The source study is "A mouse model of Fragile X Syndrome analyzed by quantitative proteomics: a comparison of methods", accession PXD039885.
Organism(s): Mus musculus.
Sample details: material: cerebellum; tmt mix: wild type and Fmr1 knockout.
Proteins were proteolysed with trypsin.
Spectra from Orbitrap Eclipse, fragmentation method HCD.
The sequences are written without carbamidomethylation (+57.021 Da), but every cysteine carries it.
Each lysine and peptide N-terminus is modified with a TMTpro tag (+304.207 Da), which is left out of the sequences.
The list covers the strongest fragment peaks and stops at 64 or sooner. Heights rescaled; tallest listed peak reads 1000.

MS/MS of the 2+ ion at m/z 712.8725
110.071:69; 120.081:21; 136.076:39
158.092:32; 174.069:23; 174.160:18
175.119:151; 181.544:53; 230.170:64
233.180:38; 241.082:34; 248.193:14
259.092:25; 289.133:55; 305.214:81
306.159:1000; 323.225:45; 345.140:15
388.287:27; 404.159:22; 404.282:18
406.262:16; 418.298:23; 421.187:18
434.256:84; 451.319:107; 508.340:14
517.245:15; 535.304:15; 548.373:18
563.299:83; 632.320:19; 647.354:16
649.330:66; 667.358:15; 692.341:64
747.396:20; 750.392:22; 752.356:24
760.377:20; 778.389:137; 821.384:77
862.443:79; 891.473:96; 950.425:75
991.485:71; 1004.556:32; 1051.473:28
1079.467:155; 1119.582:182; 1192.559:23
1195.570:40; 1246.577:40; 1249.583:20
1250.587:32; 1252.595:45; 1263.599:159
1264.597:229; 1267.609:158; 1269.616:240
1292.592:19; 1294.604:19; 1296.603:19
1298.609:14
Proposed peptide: EESQLLDMR - confident
Modifications: only the fixed ones | Formula: C53[13C]7H102N14[15N]2O21S | Theoretical neutral mass: 1423.7302 Da | Mass error: +0.2 ppm | Bonds covered: 7 of 8 | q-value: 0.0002 | Species: Mus musculus | Observed mass: 1423.730 Da
Interpreted peaks: y1-NH3+ 158.092, y1+ 175.119, y2-NH3+ 289.133, cleaved tag 305.214, y2+ 306.159, int(ESQ) 345.140, y3-NH3+ 404.159, a1+ 406.262, y3+ 421.187, b1+ 434.256, y4-NH3+ 517.245, a2+ 535.304, b2+ 563.299, b3-H2O+ 632.320, y5+ 647.354, a4+ 750.392, b4-H2O+ 760.377, b4+ 778.389, y7+ 862.443, b5+ 891.473, y8+ 991.485, b6+ 1004.556, b7+ 1119.582